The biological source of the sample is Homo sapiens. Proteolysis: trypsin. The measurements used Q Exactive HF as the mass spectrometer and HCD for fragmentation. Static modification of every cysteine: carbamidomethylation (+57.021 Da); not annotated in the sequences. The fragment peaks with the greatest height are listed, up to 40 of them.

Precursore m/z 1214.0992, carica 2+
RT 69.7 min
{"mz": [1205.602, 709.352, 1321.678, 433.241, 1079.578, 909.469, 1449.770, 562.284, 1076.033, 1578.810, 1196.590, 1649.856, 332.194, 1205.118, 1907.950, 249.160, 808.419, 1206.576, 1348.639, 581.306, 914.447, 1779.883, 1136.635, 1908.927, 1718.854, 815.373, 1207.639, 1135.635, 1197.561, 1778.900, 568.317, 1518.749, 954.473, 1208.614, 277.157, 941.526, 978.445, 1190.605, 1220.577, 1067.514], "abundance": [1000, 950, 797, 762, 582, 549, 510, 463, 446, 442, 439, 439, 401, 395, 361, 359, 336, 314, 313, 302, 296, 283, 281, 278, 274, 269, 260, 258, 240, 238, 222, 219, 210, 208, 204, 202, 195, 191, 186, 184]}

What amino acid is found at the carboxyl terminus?
Lysine [K].

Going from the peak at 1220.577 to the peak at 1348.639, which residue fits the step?
A residue mass of 128.059, that of glutamine (Q), matches the observed gap of 128.062.

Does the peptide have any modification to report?
The answer is no.

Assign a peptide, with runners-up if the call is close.
YIGSVEEAEKNQGLTVFETGQK
Probability: 90%

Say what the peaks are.
mz,ion
332.194,y3 +GQK
433.241,y4 +T
562.284,y5 +E
709.352,y6 +F
808.419,y7 +V
909.469,y8 +T
1079.578,y10 +GL
1207.639,y11 +Q
1321.678,y12 +N
1449.770,y13 +K
1578.810,y14 +E
1649.856,y15 +A
1778.900,y16 +E
1907.950,y17 +E
954.473,y17++
1076.033,y20++ +GSV
277.157,b2 +YI
978.445,b9
1220.577,b11 +KN
1348.639,b12 +Q
1518.749,b14 +GL
1718.854,b16 +TV
1190.605,y11-NH3
1067.514,y20-NH3++
249.160,a2
1205.602,parent-NH3++

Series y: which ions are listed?
y3, y4, y5, y6, y7, y8, y10, y11, y12, y13, y14, y15, y16, y17 and y20.